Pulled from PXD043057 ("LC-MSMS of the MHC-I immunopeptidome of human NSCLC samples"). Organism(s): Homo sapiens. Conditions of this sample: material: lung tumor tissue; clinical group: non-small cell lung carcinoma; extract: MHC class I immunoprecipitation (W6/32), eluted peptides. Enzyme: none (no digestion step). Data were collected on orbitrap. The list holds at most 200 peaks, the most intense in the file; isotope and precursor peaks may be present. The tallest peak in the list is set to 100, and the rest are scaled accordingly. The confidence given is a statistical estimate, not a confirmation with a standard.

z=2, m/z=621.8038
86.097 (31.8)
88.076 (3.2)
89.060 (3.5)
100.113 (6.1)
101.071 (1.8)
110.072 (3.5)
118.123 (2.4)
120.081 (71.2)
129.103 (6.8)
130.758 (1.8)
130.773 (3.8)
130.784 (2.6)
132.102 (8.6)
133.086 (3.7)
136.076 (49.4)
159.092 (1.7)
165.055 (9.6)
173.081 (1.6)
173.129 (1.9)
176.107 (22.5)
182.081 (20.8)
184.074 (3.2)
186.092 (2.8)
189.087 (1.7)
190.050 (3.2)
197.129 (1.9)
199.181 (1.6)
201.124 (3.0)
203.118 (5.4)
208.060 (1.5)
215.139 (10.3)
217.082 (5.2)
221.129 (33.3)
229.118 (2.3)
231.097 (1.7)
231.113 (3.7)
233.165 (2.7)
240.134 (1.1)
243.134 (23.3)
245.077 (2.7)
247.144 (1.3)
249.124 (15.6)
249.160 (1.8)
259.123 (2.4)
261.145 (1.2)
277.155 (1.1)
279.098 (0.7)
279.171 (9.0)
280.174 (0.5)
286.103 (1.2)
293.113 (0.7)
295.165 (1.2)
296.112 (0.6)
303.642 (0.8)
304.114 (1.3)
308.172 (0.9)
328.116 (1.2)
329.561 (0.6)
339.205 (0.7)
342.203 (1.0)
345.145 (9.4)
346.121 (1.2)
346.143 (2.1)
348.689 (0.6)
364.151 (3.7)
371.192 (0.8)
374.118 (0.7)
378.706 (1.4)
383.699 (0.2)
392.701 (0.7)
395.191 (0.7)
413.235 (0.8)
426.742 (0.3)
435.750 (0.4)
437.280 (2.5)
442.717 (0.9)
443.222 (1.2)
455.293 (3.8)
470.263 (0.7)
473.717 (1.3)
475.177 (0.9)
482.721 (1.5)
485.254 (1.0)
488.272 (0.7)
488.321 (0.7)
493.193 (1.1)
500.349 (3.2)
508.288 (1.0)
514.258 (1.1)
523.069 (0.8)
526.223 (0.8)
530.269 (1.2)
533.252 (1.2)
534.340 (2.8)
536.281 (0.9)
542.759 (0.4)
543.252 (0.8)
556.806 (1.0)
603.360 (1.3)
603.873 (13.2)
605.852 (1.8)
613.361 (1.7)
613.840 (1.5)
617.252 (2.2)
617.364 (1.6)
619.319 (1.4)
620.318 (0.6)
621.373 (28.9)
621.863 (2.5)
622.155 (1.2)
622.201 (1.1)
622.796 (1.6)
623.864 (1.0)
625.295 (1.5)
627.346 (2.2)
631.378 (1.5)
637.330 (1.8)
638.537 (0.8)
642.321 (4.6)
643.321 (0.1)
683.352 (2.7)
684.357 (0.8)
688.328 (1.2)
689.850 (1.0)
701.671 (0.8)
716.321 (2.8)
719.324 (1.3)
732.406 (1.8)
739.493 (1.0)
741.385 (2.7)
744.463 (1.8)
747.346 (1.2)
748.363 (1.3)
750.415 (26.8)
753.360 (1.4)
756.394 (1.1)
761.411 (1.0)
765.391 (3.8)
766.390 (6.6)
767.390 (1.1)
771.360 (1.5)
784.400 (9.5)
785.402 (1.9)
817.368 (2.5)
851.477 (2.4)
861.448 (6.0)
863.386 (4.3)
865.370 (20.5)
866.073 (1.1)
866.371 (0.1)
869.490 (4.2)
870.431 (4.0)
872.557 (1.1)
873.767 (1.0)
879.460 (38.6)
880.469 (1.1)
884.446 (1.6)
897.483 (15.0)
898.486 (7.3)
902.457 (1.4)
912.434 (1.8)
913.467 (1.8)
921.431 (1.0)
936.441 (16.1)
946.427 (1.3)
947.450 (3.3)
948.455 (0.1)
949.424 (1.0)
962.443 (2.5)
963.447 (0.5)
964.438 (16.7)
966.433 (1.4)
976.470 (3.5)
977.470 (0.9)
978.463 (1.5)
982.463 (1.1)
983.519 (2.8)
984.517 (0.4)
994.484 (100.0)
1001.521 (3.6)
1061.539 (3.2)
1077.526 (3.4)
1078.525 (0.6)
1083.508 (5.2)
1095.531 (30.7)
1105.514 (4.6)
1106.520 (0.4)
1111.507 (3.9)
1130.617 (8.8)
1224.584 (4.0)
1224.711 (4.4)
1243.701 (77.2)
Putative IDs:
1. FTDEESRVFL - 0.99
PTMs: none
Mass error: +0.2 ppm
Explained intensity: 46%
Bond coverage: 8 of 9
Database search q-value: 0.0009
From protein: Bcl-2-associated transcription factor 1 (BCLAF1, Q9NYF8)
Residues: 340-349
Protein's organism: Homo sapiens
Stretches of unproven order: E5-S6
What each peak is: immonium L/I = 86.10 | immonium F = 120.08 | y1 = 132.10 | TD-CO internal = 189.09 | TD internal = 217.08 | a2 = 221.13 | b2-H2O = 231.11 | DE internal = 245.08 | VF internal = 247.14 | b2 = 249.12 | y2 = 279.17 | y2 13C = 280.17 | b3-H2O = 346.14 | b3 = 364.15 | DEE internal = 374.12 | b8-H2O++ = 473.72 | b8++ = 482.72 | b4 = 493.19 | y4 = 534.34 | y5-H2O = 603.36 | y6-H2O = 732.41 | y6 = 750.42 | y7-H2O = 861.45 | b7 = 865.37 | b7 13C = 866.37 | y7 = 879.46 | y7 13C = 880.47 | a8 = 936.44 | b8-H2O = 946.43 | b8 = 964.44 | y8-H2O = 976.47 | y8-H2O 13C = 977.47 | y8 = 994.48 | y9-H2O = 1077.53 | y9-H2O 13C = 1078.53 | a9 = 1083.51 | y9 = 1095.53 | b9 = 1111.51